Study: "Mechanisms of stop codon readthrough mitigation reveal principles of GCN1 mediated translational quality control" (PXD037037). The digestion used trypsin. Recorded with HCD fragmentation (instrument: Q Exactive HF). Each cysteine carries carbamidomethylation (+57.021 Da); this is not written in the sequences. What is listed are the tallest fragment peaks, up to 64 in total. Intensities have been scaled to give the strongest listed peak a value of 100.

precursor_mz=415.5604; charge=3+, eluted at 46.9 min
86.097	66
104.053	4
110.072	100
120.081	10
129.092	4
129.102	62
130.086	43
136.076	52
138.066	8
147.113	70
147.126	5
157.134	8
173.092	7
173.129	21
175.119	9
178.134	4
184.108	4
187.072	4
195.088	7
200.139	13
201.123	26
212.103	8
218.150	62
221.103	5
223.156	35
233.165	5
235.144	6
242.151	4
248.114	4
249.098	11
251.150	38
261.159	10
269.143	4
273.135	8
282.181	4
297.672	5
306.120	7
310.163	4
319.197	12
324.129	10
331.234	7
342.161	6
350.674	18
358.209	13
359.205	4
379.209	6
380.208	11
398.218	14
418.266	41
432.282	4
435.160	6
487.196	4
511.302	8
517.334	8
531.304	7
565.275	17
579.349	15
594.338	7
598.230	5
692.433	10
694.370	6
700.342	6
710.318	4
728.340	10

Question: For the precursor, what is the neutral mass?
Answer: A neutral mass of 1243.659 Da follows from (m/z − 1.00728) × 3.

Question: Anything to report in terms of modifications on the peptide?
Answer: None to report.

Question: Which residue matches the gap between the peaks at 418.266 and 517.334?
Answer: The interval measures 99.068 and matches valine (V), residue mass 99.068.

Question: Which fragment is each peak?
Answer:
L/I immonium	86.097
H immonium	110.072
y(1)-H2O	129.102
y(1)-NH3	130.086
Y immonium	136.076
y(1)	147.113
int(GE)	187.072
int(HG)	195.088
y(2)-H2O	200.139
y(2)-NH3	201.123
y(2)	218.150
b(2)	242.151
int(HGE-H2O)	306.120
int(HGE)	324.129
y(3)	331.234
b(3)	379.209
y(4)	418.266
int(HGEY)	487.196
y(5)	517.334
b(5)	565.275
a(6)	700.342
b(6)	728.340

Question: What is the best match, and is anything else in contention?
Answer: LQHGEYVSLAK, 99%